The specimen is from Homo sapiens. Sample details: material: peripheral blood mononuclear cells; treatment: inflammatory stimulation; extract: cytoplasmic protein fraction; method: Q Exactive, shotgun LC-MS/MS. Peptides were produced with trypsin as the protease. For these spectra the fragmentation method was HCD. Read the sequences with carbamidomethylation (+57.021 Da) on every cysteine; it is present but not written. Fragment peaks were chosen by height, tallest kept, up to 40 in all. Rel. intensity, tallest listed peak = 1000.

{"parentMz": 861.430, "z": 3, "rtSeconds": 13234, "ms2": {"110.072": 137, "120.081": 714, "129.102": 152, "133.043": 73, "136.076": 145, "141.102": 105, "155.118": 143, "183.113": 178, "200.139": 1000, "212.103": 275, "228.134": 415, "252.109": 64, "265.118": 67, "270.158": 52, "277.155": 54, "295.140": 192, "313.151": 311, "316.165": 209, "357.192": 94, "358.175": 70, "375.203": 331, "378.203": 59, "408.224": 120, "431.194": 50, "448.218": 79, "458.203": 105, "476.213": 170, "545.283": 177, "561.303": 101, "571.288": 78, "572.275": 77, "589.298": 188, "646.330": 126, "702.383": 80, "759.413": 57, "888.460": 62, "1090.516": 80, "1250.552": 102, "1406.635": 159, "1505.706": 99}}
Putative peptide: NLFPNTYLIVGVCSDELTHNFK selected as M+1, probability 85%; alternatively something else, probability 15%
Calculated monoisotopic mass: 2580.2683 Da
Intensity explained: 83%
Bond coverage: 11 of 21
Taxon: Homo sapiens
Measured neutral mass: 2581.268 Da (M+1 peak)
Order taken from the database: N1-L2, P4-I9, G11-V12, S14-D15, N20-K22
Matched peaks: H immonium at 110.072; F immonium at 120.081; y1-H2O at 129.102; C(cam) immonium at 133.043; Y immonium at 136.076; a2 at 200.139; PN internal at 212.103; b2 at 228.134; HN internal at 252.109; TY internal at 265.118; y2-NH3 at 277.155; PNT-H2O internal at 295.140; PNT internal at 313.151; b3-H2O at 357.192; b3-NH3 at 358.175; b3 at 375.203; TYL internal at 378.203; y3 at 408.224; PNTY internal at 476.213; y4 at 545.283; PNTYL internal at 589.298; y5 at 646.330; PNTYLI internal at 702.383; y6 at 759.413; y7 at 888.460; y9 at 1090.516; y10 at 1250.552; y12 at 1406.635; y13 at 1505.706